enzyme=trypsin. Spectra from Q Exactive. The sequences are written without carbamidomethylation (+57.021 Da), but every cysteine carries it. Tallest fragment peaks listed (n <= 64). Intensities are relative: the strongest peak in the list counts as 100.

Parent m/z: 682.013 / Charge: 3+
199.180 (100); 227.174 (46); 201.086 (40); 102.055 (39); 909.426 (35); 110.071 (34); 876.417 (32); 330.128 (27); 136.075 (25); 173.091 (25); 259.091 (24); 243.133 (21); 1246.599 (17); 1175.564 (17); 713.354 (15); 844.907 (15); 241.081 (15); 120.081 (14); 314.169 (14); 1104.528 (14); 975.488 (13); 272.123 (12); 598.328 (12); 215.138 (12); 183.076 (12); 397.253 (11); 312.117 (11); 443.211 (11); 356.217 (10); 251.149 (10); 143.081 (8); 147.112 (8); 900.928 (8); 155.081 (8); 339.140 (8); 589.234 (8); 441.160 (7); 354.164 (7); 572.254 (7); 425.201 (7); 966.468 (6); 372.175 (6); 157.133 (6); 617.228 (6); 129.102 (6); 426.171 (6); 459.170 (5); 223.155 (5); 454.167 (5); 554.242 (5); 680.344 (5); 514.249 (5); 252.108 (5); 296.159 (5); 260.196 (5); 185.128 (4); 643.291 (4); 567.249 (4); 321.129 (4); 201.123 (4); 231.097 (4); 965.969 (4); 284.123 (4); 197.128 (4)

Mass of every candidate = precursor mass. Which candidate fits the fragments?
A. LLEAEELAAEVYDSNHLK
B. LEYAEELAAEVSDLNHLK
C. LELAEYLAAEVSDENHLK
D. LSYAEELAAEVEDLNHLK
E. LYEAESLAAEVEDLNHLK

Choice A (LLEAEELAAEVYDSNHLK). b and y ions matched to peaks: 16 for A, 5 for B, 7 for C, 5 for D and 4 for E.

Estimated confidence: very high
Fragment assignments:
a(2)	199.180
b(2)	227.174
int(EA)	201.086
immonium E	102.055
y(16)(2+)	909.426
immonium H	110.071
y(7)	876.417
int(EAE)	330.128
immonium Y	136.075
int(EA-28)	173.091
int(EE)	259.091
int(LE)	243.133
y(11)	1246.599
y(10)	1175.564
y(6)	713.354
y(15)(2+)	844.907
int(EE-18)	241.081
int(LEA)	314.169
y(9)	1104.528
y(8)	975.488
int(AAE)	272.123
y(5)	598.328
int(LE-28)	215.138
int(EA-18)	183.076
y(3)	397.253
int(EAE-18)	312.117
int(LEAE)	443.211
b(3)	356.217
int(HL)	251.149
int(AA)	143.081
y(1)	147.112
int(SNH)	339.140
int(EEL-18)	354.164
y(17)(2+) iso1	966.468
int(EEL)	372.175
int(LA-28)	157.133
y(1)-18	129.102
int(EAEE)	459.170
int(HL-28)	223.155
int(DSNH)	454.167
y(12)(2+)	680.344
int(NH)	252.108
int(LEA-18)	296.159
y(2)	260.196
int(LA)	185.128
int(SNH-18)	321.129
int(EE-28)	231.097
y(17)(2+)	965.969